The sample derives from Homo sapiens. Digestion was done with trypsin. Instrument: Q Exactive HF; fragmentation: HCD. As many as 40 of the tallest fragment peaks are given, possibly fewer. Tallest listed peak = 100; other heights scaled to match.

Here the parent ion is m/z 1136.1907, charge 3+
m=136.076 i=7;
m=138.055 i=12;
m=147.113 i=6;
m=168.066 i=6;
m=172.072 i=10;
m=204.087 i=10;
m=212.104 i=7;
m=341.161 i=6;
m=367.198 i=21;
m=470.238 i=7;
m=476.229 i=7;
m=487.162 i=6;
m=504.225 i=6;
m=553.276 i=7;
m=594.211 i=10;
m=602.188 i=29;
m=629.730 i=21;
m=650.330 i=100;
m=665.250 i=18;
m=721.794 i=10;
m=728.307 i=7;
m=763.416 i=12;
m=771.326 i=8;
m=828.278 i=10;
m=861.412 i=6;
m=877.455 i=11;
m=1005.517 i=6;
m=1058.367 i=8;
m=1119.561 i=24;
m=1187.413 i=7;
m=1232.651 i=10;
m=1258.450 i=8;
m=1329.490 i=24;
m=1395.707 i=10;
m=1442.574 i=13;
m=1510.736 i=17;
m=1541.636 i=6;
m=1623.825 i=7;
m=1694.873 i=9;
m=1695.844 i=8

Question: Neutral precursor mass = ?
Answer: 3405.550 Da, where the mass equals 3 times (m/z − 1.00728).

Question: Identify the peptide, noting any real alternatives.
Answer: [+43.0058]-QPNC[+57.0215]DDPETEEAALVAIDYINQNLPWGYK, probability 85% or other, probability 15%

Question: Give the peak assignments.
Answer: 650.330 y_5, 602.188 int. PNC[+57.0215]DD, 1119.561 y_9, 367.198 y_3, 1510.736 y_12, 763.416 y_6, 877.455 y_7, 1395.707 y_11, 1232.651 y_10, 172.072 b_1, 1623.825 y_13, 553.276 y_4, 136.076 imm Y, 212.104 int. PN, 470.238 int. INQN, 147.113 y_1, 504.225 int. PWGY, 1005.517 y_8, 341.161 int. PWG, 487.162 int. PNC[+57.0215]D

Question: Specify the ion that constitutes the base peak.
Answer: m/z 650.330, ion y_5, the last 5 residues (PWGYK), charge 1+.

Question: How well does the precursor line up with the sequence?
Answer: The calculated value is m/z 1136.1893, and the resulting error is +1.3 ppm.